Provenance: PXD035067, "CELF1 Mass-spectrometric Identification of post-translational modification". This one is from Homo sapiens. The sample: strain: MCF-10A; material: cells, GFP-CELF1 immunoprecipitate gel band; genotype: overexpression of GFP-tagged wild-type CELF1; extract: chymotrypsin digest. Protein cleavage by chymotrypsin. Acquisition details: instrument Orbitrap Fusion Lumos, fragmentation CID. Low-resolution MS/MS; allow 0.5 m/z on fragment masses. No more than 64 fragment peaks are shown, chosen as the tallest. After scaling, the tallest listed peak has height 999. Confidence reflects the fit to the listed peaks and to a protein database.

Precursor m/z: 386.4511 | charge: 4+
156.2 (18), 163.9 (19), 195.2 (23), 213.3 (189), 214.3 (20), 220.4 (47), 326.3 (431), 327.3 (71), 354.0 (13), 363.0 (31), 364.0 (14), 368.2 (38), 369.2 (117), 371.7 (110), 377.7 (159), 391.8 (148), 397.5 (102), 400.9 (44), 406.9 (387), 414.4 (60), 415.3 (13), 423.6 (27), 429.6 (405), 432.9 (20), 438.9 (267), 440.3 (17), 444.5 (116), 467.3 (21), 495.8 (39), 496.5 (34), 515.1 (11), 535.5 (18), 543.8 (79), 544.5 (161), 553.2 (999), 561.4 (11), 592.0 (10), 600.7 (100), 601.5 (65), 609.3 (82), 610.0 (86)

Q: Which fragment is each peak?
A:
ion	m/z
y2	213.3
y3	326.3
y5	553.2
b4	414.4
b8^2+	467.3
b9^2+	495.8
b10^3+	369.2
b11^2+	609.3
b11^3+	406.9
b12^3+	444.5
b10-H2O^2+	543.8
b4 iso1	415.3

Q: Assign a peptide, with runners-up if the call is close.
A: KGIDFKEDGNILGH [99%]